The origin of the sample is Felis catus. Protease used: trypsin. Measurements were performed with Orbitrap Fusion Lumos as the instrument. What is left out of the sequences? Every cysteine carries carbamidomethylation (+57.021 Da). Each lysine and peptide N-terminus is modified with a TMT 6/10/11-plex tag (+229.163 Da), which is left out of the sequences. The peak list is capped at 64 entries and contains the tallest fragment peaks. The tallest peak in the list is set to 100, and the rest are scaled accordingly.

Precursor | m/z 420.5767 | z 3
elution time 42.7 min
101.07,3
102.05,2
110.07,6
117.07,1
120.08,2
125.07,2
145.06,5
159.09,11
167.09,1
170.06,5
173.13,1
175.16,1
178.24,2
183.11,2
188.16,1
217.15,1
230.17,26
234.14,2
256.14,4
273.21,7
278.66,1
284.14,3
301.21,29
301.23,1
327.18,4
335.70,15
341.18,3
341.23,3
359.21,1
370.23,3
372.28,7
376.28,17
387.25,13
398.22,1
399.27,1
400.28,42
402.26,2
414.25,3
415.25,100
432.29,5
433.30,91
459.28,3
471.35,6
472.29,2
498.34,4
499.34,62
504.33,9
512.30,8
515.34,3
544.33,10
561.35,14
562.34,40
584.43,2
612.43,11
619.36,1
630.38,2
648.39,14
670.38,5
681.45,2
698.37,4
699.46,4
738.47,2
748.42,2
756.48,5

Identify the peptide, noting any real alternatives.
- ANPWEGK 99%

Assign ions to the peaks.
376.28 y1, 433.30 y2, 217.15 y2++, 562.34 y3, 748.42 y4, 301.21 b1, 415.25 b2, 512.30 b3, 544.33 y3-H2O, 398.22 b2-NH3, 273.21 a1, 387.25 a2, 256.14 internal-PW-CO, 284.14 internal-PW, 102.05 imm. E, 159.09 imm. W, 230.17 whole tag

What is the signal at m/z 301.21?
m/z 301.21 corresponds to b1, i.e. the first residue (A), charge 1+.